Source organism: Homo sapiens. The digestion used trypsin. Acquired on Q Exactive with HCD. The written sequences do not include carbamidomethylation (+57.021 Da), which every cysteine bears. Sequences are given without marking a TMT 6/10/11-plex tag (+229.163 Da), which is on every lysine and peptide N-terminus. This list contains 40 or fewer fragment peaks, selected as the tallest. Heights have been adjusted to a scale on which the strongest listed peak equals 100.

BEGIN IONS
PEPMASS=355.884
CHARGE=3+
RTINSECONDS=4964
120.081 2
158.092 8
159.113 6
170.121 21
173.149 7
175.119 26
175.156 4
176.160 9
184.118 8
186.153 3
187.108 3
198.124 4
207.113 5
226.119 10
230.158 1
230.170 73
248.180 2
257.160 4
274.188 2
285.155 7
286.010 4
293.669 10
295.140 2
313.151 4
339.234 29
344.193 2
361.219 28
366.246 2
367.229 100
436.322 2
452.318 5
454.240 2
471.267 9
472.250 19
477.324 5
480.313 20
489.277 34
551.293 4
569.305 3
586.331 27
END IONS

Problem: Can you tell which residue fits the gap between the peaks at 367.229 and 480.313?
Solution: The residue mass of leucine or isoleucine (L/I) is 113.084, which matches the gap of 113.084.

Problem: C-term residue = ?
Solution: Arginine, i.e. R.

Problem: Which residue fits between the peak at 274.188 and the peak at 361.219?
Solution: Between the peaks lies a gap of 87.031, matching serine (S), for which the residue mass is 87.032.

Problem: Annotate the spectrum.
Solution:
158.092	y1-NH3
159.113	int. SV-CO
175.119	y1
184.118	b1++
187.108	int. SV
198.124	int. PQ-CO
226.119	int. PQ
230.170	intact tag
257.160	y2-NH3
274.188	y2
285.155	y5-NH3++
293.669	y5++
295.140	int. PQS-H2O
313.151	int. PQS
339.234	a1
344.193	y3-NH3
361.219	y3
367.229	b1
452.318	a2
471.267	y4-H2O
472.250	y4-NH3
480.313	b2
489.277	y4
569.305	y5-NH3
586.331	y5

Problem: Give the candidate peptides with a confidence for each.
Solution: HLPQSVR
Match confidence: high, 99%
Alternatives: nothing close

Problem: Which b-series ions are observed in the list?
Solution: b1 and b2.